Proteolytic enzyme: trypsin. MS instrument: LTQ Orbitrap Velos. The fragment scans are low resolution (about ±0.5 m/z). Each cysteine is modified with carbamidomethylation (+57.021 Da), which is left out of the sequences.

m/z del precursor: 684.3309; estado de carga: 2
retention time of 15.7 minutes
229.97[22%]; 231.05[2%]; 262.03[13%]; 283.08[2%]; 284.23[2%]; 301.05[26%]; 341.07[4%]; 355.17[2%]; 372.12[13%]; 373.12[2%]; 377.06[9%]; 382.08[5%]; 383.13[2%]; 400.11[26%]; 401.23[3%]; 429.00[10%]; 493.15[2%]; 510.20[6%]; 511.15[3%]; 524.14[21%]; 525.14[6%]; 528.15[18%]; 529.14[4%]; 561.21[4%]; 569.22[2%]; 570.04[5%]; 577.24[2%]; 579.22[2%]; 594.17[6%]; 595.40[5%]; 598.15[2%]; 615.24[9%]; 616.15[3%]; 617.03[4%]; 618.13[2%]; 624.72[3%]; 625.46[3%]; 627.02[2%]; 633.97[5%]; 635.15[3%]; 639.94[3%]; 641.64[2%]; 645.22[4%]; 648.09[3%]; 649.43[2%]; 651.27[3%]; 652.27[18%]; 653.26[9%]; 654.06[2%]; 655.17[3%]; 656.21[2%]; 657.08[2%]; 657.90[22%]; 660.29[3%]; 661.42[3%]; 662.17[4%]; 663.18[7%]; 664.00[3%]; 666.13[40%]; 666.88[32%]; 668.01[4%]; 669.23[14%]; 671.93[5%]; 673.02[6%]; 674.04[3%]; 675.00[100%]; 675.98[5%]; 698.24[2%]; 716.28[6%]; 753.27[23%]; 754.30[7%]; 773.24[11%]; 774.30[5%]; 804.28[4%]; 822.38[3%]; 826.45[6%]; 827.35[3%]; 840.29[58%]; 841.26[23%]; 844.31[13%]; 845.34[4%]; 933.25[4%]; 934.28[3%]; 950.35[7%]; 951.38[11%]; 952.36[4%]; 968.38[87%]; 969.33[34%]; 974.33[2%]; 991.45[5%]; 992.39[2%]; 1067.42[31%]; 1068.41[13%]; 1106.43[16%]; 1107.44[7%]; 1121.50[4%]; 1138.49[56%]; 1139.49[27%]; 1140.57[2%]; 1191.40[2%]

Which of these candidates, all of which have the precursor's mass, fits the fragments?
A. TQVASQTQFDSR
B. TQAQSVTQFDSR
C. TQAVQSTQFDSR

Answer: C
Ion matches (b and y): 16 for A, 17 for B and 20 for C.

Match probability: 99%
Ions assigned: 675.00 is prec-18(2+) | 968.38 is y8 | 840.29 is y7 | 1138.49 is y10 | 969.33 is y8 isotope | 1067.42 is y9 | 1139.49 is y10 isotope | 400.11 is b4 | 301.05 is b3 | 841.26 is y7 isotope | 753.27 is y6 | 229.97 is b2 | 524.14 is y4 | 652.27 is y5 | 528.15 is b5 | 1106.43 is b10 | 262.03 is y2 | 1068.41 is y9 isotope | 372.12 is a4 | 844.31 is b8 | 951.38 is y8-17 | 615.24 is b6 | 653.26 is y5 isotope | 377.06 is y3 | 1107.44 is b10 isotope | 950.35 is y8-18 | 754.30 is y6 isotope | 510.20 is b5-18 | 525.14 is y4 isotope | 716.28 is b7 | 991.45 is b9 | 382.08 is b4-18 | 952.36 is y8-17 isotope | 529.14 is b5 isotope | 845.34 is b8 isotope | 401.23 is b4 isotope | 822.38 is y7-18 | 616.15 is b6 isotope | 992.39 is b9 isotope | 283.08 is b3-18 | 698.24 is b7-18 | 598.15 is b6-17 | 974.33 is b9-17